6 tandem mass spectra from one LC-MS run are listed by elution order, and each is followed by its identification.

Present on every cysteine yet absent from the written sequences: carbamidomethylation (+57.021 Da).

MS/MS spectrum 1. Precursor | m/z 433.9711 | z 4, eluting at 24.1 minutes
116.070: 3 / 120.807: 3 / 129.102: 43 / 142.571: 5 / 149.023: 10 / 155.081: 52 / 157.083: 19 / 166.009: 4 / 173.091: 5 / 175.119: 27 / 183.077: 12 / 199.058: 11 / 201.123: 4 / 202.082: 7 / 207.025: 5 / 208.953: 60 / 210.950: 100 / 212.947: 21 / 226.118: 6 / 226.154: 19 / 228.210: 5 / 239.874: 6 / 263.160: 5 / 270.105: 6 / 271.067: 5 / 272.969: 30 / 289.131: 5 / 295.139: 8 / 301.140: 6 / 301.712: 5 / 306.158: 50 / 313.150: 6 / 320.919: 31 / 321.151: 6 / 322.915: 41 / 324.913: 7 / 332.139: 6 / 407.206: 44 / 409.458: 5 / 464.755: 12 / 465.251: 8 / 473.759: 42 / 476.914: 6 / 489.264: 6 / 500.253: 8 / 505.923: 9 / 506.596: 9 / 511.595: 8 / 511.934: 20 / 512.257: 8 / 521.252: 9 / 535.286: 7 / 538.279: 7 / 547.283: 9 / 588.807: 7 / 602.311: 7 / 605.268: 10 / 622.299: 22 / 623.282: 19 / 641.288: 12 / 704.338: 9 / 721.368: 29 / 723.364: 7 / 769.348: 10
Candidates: {"EASNKEQPKVTNTMR": "very high, 99%"}
Elemental formula: C70H121N23O26S
Calculated mass: 1731.8574 Da
Protein: Inositol polyphosphate 5-phosphatase OCRL (OCRL, Q01968)
Peak assignments:
116.070: 3 [?] / 120.807: 3 [?] / 129.102: 43 [?] / 142.571: 5 [?] / 149.023: 10 [?] / 155.081: 52 [?] / 157.083: 19 [?] / 166.009: 4 [?] / 173.091: 5 [a2] / 175.119: 27 [y1] / 183.077: 12 [b2-H2O] / 199.058: 11 [?] / 201.123: 4 [?] / 202.082: 7 [?] / 207.025: 5 [?] / 208.953: 60 [?] / 210.950: 100 [?] / 212.947: 21 [?] / 226.118: 6 [?] / 226.154: 19 [?] / 228.210: 5 [?] / 239.874: 6 [?] / 263.160: 5 [?] / 270.105: 6 [b3-H2O] / 271.067: 5 [?] / 272.969: 30 [?] / 289.131: 5 [y2-NH3] / 295.139: 8 [?] / 301.140: 6 [?] / 301.712: 5 [?] / 306.158: 50 [y2] / 313.150: 6 [?] / 320.919: 31 [?] / 321.151: 6 [b6-H2O^2] / 322.915: 41 [?] / 324.913: 7 [?] / 332.139: 6 [?] / 407.206: 44 [y3] / 409.458: 5 [?] / 464.755: 12 [y8-H2O^2] / 465.251: 8 [y8-NH3^2] / 473.759: 42 [y8^2] / 476.914: 6 [?] / 489.264: 6 [?] / 500.253: 8 [?] / 505.923: 9 [?] / 506.596: 9 [?] / 511.595: 8 [y13^3] / 511.934: 20 [?] / 512.257: 8 [?] / 521.252: 9 [y4] / 535.286: 7 [y14^3] / 538.279: 7 [?] / 547.283: 9 [b10-H2O^2] / 588.807: 7 [?] / 602.311: 7 [y10^2] / 605.268: 10 [y5-NH3] / 622.299: 22 [y5] / 623.282: 19 [?] / 641.288: 12 [b6-H2O] / 704.338: 9 [y6-NH3] / 721.368: 29 [y6] / 723.364: 7 [?] / 769.348: 10 [b7-H2O]

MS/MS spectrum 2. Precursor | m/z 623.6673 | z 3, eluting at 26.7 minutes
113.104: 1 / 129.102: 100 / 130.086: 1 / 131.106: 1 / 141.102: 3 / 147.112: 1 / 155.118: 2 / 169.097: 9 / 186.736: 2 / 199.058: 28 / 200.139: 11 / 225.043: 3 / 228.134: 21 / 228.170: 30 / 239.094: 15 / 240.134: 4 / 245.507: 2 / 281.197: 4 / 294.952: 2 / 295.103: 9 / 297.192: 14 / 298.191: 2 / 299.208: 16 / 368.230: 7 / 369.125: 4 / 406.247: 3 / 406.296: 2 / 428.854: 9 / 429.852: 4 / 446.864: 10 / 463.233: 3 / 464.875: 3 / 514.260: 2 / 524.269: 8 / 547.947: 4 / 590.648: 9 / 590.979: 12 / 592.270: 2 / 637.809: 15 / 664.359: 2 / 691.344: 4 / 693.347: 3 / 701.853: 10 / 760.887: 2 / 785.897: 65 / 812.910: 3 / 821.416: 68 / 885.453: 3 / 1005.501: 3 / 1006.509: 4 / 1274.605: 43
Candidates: {"VKAPAKPGDEGKVEQGMK": "very high, 99%"}
Elemental formula: C80H137N23O26S
Calculated mass: 1867.9826 Da
Protein: Pleckstrin homology domain-containing family G member 5 (PLEKHG5, O94827)
Peak assignments:
113.104: 1 [?] / 129.102: 100 [y1-H2O] / 130.086: 1 [y1-NH3] / 131.106: 1 [?] / 141.102: 3 [b3-H2O^2] / 147.112: 1 [y1] / 155.118: 2 [?] / 169.097: 9 [internal AP] / 186.736: 2 [?] / 199.058: 28 [?] / 200.139: 11 [internal KA] / 225.043: 3 [?] / 228.134: 21 [?] / 228.170: 30 [b2] / 239.094: 15 [?] / 240.134: 4 [internal APA] / 245.507: 2 [?] / 281.197: 4 [b3-H2O] / 294.952: 2 [?] / 295.103: 9 [?] / 297.192: 14 [internal KAP] / 298.191: 2 [?] / 299.208: 16 [b3] / 368.230: 7 [internal KAPA] / 369.125: 4 [?] / 406.247: 3 [?] / 406.296: 2 [?] / 428.854: 9 [?] / 429.852: 4 [?] / 446.864: 10 [?] / 463.233: 3 [y4] / 464.875: 3 [?] / 514.260: 2 [?] / 524.269: 8 [y15^3] / 547.947: 4 [y16^3] / 590.648: 9 [y17^3] / 590.979: 12 [y17^3+i] / 592.270: 2 [y5] / 637.809: 15 [y12^2] / 664.359: 2 [?] / 691.344: 4 [y6] / 693.347: 3 [y13-NH3^2] / 701.853: 10 [y13^2] / 760.887: 2 [?] / 785.897: 65 [y15^2] / 812.910: 3 [y16-NH3^2] / 821.416: 68 [y16^2] / 885.453: 3 [?] / 1005.501: 3 [y9] / 1006.509: 4 [y9+i] / 1274.605: 43 [y12]

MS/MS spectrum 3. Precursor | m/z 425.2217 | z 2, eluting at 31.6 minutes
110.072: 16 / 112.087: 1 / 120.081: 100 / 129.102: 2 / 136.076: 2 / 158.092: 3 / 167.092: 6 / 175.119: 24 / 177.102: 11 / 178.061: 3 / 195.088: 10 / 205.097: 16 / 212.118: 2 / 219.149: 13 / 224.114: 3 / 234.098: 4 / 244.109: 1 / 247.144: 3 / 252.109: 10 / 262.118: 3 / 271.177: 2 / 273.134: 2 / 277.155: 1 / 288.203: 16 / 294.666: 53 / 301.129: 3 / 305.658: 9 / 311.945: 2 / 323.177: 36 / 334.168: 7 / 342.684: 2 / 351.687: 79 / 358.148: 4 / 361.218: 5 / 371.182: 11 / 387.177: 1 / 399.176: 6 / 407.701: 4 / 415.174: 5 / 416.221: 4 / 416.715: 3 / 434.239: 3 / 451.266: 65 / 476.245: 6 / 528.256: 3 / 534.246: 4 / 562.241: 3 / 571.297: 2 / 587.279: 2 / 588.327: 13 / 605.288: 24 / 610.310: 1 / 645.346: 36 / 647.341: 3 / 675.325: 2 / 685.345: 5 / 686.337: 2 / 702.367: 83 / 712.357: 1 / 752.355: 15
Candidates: {"FGGHYLR": "very high, 99%"}
Elemental formula: C40H56N12O9
Calculated mass: 848.4293 Da
Protein: Pleckstrin homology domain-containing family G member 5 (PLEKHG5, O94827)
Peak assignments:
110.072: 16 [H immonium] / 112.087: 1 [R-NH3 immonium] / 120.081: 100 [F immonium] / 129.102: 2 [?] / 136.076: 2 [Y immonium] / 158.092: 3 [y1-NH3] / 167.092: 6 [internal GH-CO] / 175.119: 24 [y1] / 177.102: 11 [a2] / 178.061: 3 [?] / 195.088: 10 [internal GH] / 205.097: 16 [b2] / 212.118: 2 [?] / 219.149: 13 [?] / 224.114: 3 [?] / 234.098: 4 [?] / 244.109: 1 [b3-H2O] / 247.144: 3 [?] / 252.109: 10 [internal GGH] / 262.118: 3 [b3] / 271.177: 2 [y2-NH3] / 273.134: 2 [internal HY-CO] / 277.155: 1 [internal YL] / 288.203: 16 [y2] / 294.666: 53 [y4^2] / 301.129: 3 [internal HY] / 305.658: 9 [?] / 311.945: 2 [?] / 323.177: 36 [y5^2] / 334.168: 7 [?] / 342.684: 2 [?] / 351.687: 79 [y6^2] / 358.148: 4 [internal GHY] / 361.218: 5 [?] / 371.182: 11 [a4] / 387.177: 1 [?] / 399.176: 6 [b4] / 407.701: 4 [?] / 415.174: 5 [internal GGHY] / 416.221: 4 [precursor-H2O^2] / 416.715: 3 [?] / 434.239: 3 [y3-NH3] / 451.266: 65 [y3] / 476.245: 6 [?] / 528.256: 3 [?] / 534.246: 4 [a5] / 562.241: 3 [b5] / 571.297: 2 [y4-NH3] / 587.279: 2 [?] / 588.327: 13 [y4] / 605.288: 24 [?] / 610.310: 1 [?] / 645.346: 36 [y5] / 647.341: 3 [?] / 675.325: 2 [b6] / 685.345: 5 [y6-NH3] / 686.337: 2 [?] / 702.367: 83 [y6] / 712.357: 1 [?] / 752.355: 15 [?]
Likely interfering peptide: VFEDSVR (2+), giving b2 247.144, y3 361.218, y4 476.245, y5 605.288, y6 752.355

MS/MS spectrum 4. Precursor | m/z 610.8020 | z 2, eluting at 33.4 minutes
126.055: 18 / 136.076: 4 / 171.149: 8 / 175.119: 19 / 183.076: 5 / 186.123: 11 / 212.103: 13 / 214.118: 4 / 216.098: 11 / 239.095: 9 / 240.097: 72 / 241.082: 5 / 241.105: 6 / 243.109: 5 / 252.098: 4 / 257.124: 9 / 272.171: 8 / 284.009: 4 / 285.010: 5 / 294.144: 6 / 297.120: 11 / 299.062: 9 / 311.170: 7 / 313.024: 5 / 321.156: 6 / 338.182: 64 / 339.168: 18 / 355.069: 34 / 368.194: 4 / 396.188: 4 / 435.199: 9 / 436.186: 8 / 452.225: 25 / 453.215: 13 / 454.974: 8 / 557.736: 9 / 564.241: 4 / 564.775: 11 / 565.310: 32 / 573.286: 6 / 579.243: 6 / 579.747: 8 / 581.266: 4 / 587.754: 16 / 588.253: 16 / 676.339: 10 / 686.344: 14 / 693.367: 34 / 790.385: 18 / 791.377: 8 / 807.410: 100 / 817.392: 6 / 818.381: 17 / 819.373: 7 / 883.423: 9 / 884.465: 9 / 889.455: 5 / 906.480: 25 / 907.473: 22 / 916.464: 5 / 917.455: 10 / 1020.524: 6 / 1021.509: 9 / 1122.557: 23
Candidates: {"[+42.0106]-GTNVNQLNYR": "very high, 99%"}
Elemental formula: C51H81N17O18
Calculated mass: 1219.5945 Da
Protein: Inositol polyphosphate 5-phosphatase OCRL (OCRL, Q01968)
Peak assignments:
126.055: 18 [?] / 136.076: 4 [Y immonium] / 171.149: 8 [?] / 175.119: 19 [y1] / 183.076: 5 [b2-H2O] / 186.123: 11 [internal NV-CO] / 212.103: 13 [?] / 214.118: 4 [internal NV] / 216.098: 11 [internal TN] / 239.095: 9 [?] / 240.097: 72 [?] / 241.082: 5 [?] / 241.105: 6 [?] / 243.109: 5 [internal NQ] / 252.098: 4 [?] / 257.124: 9 [?] / 272.171: 8 [?] / 284.009: 4 [?] / 285.010: 5 [?] / 294.144: 6 [?] / 297.120: 11 [b3-H2O] / 299.062: 9 [?] / 311.170: 7 [?] / 313.024: 5 [?] / 321.156: 6 [y2-NH3] / 338.182: 64 [y2] / 339.168: 18 [?] / 355.069: 34 [?] / 368.194: 4 [?] / 396.188: 4 [b4-H2O] / 435.199: 9 [y3-NH3] / 436.186: 8 [?] / 452.225: 25 [y3] / 453.215: 13 [?] / 454.974: 8 [?] / 557.736: 9 [?] / 564.241: 4 [?] / 564.775: 11 [?] / 565.310: 32 [y4] / 573.286: 6 [?] / 579.243: 6 [?] / 579.747: 8 [?] / 581.266: 4 [?] / 587.754: 16 [?] / 588.253: 16 [?] / 676.339: 10 [y5-NH3] / 686.344: 14 [?] / 693.367: 34 [y5] / 790.385: 18 [y6-NH3] / 791.377: 8 [?] / 807.410: 100 [y6] / 817.392: 6 [?] / 818.381: 17 [?] / 819.373: 7 [?] / 883.423: 9 [b8] / 884.465: 9 [?] / 889.455: 5 [y7-NH3] / 906.480: 25 [y7] / 907.473: 22 [?] / 916.464: 5 [?] / 917.455: 10 [?] / 1020.524: 6 [y8] / 1021.509: 9 [?] / 1122.557: 23 [?]

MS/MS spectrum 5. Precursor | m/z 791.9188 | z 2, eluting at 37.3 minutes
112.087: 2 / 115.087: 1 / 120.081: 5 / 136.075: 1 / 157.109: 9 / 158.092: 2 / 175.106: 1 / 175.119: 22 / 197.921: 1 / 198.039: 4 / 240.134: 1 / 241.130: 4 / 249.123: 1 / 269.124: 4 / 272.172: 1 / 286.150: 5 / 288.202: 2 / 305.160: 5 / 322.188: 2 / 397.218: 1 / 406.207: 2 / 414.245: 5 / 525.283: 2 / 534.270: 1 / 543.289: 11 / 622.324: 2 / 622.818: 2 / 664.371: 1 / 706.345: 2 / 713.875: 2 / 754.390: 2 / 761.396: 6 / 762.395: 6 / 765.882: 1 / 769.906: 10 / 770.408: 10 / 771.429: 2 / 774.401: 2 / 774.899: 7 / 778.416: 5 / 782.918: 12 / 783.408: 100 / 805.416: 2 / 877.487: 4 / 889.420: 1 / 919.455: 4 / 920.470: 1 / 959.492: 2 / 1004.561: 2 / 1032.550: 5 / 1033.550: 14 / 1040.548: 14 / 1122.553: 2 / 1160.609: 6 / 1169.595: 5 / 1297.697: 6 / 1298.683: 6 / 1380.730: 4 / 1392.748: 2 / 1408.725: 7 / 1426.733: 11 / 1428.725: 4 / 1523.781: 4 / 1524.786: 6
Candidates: {"REKEYVNIQTFR": "very high, 99%"}
Elemental formula: C70H111N21O21
Calculated mass: 1581.8263 Da
Protein: Inositol polyphosphate 5-phosphatase OCRL (OCRL, Q01968)
Peak assignments:
112.087: 2 [R-NH3 immonium] / 115.087: 1 [?] / 120.081: 5 [F immonium] / 136.075: 1 [Y immonium] / 157.109: 9 [y1-H2O] / 158.092: 2 [y1-NH3] / 175.106: 1 [?] / 175.119: 22 [y1] / 197.921: 1 [?] / 198.039: 4 [?] / 240.134: 1 [?] / 241.130: 4 [?] / 249.123: 1 [internal TF] / 269.124: 4 [b2-NH3] / 272.172: 1 [?] / 286.150: 5 [b2] / 288.202: 2 [?] / 305.160: 5 [y2-NH3] / 322.188: 2 [y2] / 397.218: 1 [b3-NH3] / 406.207: 2 [y3-NH3] / 414.245: 5 [b3] / 525.283: 2 [b4-H2O] / 534.270: 1 [y4-NH3] / 543.289: 11 [b4] / 622.324: 2 [b10-H2O^2] / 622.818: 2 [b10-NH3^2] / 664.371: 1 [y5] / 706.345: 2 [b5] / 713.875: 2 [y11^2] / 754.390: 2 [?] / 761.396: 6 [y6-NH3] / 762.395: 6 [?] / 765.882: 1 [?] / 769.906: 10 [?] / 770.408: 10 [?] / 771.429: 2 [?] / 774.401: 2 [?] / 774.899: 7 [?] / 778.416: 5 [y6] / 782.918: 12 [precursor-H2O^2] / 783.408: 100 [precursor-NH3^2] / 805.416: 2 [b6] / 877.487: 4 [y7] / 889.420: 1 [?] / 919.455: 4 [b7] / 920.470: 1 [?] / 959.492: 2 [?] / 1004.561: 2 [?] / 1032.550: 5 [b8] / 1033.550: 14 [?] / 1040.548: 14 [y8] / 1122.553: 2 [?] / 1160.609: 6 [b9] / 1169.595: 5 [y9] / 1297.697: 6 [y10] / 1298.683: 6 [?] / 1380.730: 4 [a11] / 1392.748: 2 [?] / 1408.725: 7 [b11] / 1426.733: 11 [y11] / 1428.725: 4 [?] / 1523.781: 4 [?] / 1524.786: 6 [?]

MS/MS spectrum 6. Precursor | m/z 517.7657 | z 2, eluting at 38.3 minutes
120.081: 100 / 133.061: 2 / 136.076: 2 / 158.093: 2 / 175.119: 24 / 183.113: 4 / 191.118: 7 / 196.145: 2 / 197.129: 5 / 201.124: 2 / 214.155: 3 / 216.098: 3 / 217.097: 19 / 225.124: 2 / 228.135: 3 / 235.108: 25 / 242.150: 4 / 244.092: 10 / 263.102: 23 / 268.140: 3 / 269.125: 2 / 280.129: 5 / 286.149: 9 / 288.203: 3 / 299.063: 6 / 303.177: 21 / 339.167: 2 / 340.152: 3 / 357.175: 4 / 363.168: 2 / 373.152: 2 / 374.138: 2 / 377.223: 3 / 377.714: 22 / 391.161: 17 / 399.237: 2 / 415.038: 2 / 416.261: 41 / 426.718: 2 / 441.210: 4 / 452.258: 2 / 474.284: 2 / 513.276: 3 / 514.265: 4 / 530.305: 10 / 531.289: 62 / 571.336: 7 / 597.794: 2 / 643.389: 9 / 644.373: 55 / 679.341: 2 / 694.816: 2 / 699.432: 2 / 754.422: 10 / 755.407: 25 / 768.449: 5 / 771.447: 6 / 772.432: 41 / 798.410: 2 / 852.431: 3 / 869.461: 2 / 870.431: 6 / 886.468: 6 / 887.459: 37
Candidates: {"FDQLN[+0.9840]IQR": "very high, 99%"}
Elemental formula: C45H71N13O15
Calculated mass: 1033.5193 Da
Protein: Inositol polyphosphate 5-phosphatase OCRL (OCRL, Q01968)
Peak assignments:
120.081: 100 [F immonium] / 133.061: 2 [?] / 136.076: 2 [?] / 158.093: 2 [y1-NH3] / 175.119: 24 [y1] / 183.113: 4 [?] / 191.118: 7 [?] / 196.145: 2 [?] / 197.129: 5 [?] / 201.124: 2 [?] / 214.155: 3 [internal QL-CO] / 216.098: 3 [internal DQ-CO] / 217.097: 19 [?] / 225.124: 2 [?] / 228.135: 3 [?] / 235.108: 25 [a2] / 242.150: 4 [internal QL] / 244.092: 10 [internal DQ] / 263.102: 23 [b2] / 268.140: 3 [?] / 269.125: 2 [?] / 280.129: 5 [?] / 286.149: 9 [y2-NH3] / 288.203: 3 [?] / 299.063: 6 [?] / 303.177: 21 [y2] / 339.167: 2 [?] / 340.152: 3 [?] / 357.175: 4 [internal DQL] / 363.168: 2 [a3] / 373.152: 2 [b3-H2O] / 374.138: 2 [b3-NH3] / 377.223: 3 [?] / 377.714: 22 [?] / 391.161: 17 [b3] / 399.237: 2 [y3-NH3] / 415.038: 2 [?] / 416.261: 41 [y3] / 426.718: 2 [?] / 441.210: 4 [?] / 452.258: 2 [?] / 474.284: 2 [?] / 513.276: 3 [y4-H2O] / 514.265: 4 [y4-NH3] / 530.305: 10 [?] / 531.289: 62 [y4] / 571.336: 7 [?] / 597.794: 2 [?] / 643.389: 9 [?] / 644.373: 55 [y5] / 679.341: 2 [?] / 694.816: 2 [?] / 699.432: 2 [?] / 754.422: 10 [?] / 755.407: 25 [y6-NH3] / 768.449: 5 [?] / 771.447: 6 [?] / 772.432: 41 [y6] / 798.410: 2 [?] / 852.431: 3 [?] / 869.461: 2 [?] / 870.431: 6 [y7-NH3] / 886.468: 6 [?] / 887.459: 37 [y7]

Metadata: Organism of origin: Homo sapiens. The digestion used trypsin. Dissociation method: HCD.